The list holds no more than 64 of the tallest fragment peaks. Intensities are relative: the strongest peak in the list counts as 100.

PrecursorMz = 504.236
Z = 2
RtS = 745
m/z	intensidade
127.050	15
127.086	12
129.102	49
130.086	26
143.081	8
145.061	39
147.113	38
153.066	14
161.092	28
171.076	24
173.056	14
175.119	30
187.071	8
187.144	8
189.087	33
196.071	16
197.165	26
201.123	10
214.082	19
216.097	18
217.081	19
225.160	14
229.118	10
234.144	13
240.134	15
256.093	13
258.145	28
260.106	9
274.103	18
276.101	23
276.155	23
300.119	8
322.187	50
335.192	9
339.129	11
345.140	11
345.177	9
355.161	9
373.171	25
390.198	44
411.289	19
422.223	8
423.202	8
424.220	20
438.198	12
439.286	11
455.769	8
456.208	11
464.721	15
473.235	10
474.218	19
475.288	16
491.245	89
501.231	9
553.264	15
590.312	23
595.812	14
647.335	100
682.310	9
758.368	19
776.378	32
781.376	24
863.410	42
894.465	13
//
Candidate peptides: {"[Carbamyl]-TSEGVTNEK": "99%"}
Formula: C39H66N12O19
Monoisotopic mass: 1006.4567 Da
Share of listed intensity explained: 57%
Cleavages seen: 8 of 8
Neutral mass: 1006.457 Da
Order not fixed by the main ion series: none
Interpreted peaks: 147.113 = y1; 276.155 = y2; 390.198 = y3; 491.245 = y4; 590.312 = y5; 647.335 = y6; 776.378 = y7; 863.410 = y8; 145.061 = b1; 129.102 = y1-18; 130.086 = y1-17; 258.145 = y2-18; 373.171 = y3-17; 473.235 = y4-18; 474.218 = y4-17; 758.368 = y7-18; 423.202 = y8-18^2; 214.082 = b2-18; 187.071 = internal EG; 189.087 = internal SE-28; 201.123 = internal VT; 216.097 = internal TN; 217.081 = internal SE; 256.093 = internal SEG-18; 274.103 = internal SEG; 345.140 = internal TNE

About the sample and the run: Sample source (organism): Homo sapiens. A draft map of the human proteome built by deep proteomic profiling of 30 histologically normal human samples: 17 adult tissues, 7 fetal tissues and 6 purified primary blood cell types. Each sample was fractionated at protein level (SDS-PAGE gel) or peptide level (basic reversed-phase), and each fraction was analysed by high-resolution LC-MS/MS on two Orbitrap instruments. Sample details: clinical group: histologically normal; time: adult; material: monocytes; extract: basic reversed-phase peptide fractionation; method: basic reversed-phase fractionation, LTQ Orbitrap Elite; fraction: 19. Digestion: trypsin. Spectra were acquired by HCD fragmentation.